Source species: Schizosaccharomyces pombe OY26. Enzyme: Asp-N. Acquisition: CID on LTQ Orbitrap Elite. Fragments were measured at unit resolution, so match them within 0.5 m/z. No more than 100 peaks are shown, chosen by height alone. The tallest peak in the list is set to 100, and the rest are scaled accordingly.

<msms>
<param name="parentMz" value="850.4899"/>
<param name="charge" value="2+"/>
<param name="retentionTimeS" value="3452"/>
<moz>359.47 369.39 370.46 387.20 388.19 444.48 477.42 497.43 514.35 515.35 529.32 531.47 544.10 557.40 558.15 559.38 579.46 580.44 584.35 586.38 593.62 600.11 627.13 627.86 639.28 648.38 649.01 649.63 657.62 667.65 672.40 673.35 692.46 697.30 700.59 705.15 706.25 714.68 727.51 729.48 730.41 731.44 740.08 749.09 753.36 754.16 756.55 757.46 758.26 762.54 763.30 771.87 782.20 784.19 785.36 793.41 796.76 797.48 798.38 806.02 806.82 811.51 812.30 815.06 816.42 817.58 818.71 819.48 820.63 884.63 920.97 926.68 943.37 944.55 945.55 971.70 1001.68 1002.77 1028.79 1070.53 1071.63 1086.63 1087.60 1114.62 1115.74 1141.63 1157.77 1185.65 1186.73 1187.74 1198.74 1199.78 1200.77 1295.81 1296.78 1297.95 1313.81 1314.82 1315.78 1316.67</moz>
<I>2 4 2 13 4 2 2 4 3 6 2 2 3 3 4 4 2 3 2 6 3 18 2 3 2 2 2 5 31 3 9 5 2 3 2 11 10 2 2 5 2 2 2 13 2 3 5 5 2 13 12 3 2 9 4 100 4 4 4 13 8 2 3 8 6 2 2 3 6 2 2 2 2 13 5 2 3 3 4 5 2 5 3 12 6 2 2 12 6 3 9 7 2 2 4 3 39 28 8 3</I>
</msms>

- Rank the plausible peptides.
  DSRTVLGSKGIAKPLSA (99%)

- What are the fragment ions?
  * 387.20 = y4
* 388.19 = y4 isotope
* 497.43 = y5-H2O
* 515.35 = y5
* 559.38 = b5
* 586.38 = y6
* 657.62 = b13 2+
* 672.40 = b6
* 673.35 = b6 isotope
* 729.48 = b7
* 730.41 = b7 isotope
* 756.55 = y8
* 762.54 = b15 2+
* 784.19 = y16-H2O 2+
* 793.41 = y16 2+
* 798.38 = b8-H2O
* 806.02 = b16 2+
* 816.42 = b8
* 817.58 = b8 isotope
* 884.63 = y9
* 944.55 = b9
* 945.55 = b9 isotope
* 971.70 = y10
* 1001.68 = b10
* 1086.63 = a11
* 1114.62 = b11
* 1115.74 = b11 isotope
* 1141.63 = y12
* 1185.65 = b12
* 1186.73 = b12 isotope
* 1295.81 = b13-H2O
* 1296.78 = b13-NH3
* 1297.95 = b13-NH3 isotope
* 1313.81 = b13
* 1314.82 = b13 isotope

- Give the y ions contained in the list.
  y4, y5, y6, y8, y9, y10, y12 and y16.

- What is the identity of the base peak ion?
  Ion: y16 2+. m/z: 793.41. Corresponds to the last 16 residues (SRTVLGSKGIAKPLSA), charge 2+.

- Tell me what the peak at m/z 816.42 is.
  Peak at m/z 816.42, assigned b8: the first 8 residues (DSRTVLGS), charge 1+.

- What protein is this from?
  Protein phosphatase 2C homolog 3 (ptc3, Q09173), residues 139 to 155.